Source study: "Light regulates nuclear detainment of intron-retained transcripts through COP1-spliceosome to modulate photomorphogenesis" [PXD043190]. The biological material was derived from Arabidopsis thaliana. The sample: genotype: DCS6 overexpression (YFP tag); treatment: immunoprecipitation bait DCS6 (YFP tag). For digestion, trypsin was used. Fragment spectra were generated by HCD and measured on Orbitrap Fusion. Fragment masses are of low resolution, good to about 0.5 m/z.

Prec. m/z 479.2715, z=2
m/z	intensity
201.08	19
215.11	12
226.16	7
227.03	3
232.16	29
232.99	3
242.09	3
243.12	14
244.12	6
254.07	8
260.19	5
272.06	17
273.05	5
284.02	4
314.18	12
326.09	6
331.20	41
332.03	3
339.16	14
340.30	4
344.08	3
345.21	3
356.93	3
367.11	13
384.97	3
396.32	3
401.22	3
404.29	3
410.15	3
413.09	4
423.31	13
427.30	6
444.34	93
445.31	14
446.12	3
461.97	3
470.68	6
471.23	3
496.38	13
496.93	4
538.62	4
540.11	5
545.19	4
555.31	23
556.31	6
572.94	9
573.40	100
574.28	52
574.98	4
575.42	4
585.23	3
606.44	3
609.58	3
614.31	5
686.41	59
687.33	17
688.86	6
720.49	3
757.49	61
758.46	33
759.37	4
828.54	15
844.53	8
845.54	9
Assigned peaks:
* 201.08 = b2+
* 215.11 = y2-NH3+
* 232.16 = y2+
* 254.07 = b3-H2O+
* 272.06 = b3+
* 314.18 = y3-NH3+
* 331.20 = y3+
* 367.11 = b4-H2O+
* 427.30 = y4-NH3+
* 444.34 = y4+
* 445.31 = y4+ M+1
* 555.31 = y5-H2O+
* 573.40 = y5+
* 686.41 = y6+
* 687.33 = y6+ M+1
* 757.49 = y7+
* 758.46 = y7+ M+1
* 828.54 = y8+
Call: EAALELVGR
Confidence in the match: 99%
Runners-up: none close
Calculated mass: 956.5291 Da | Mass error: -0.7 ppm | Intensity explained: 67% | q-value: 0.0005 | Neutral mass: 956.528 Da | Stretches of unproven order: G8-R9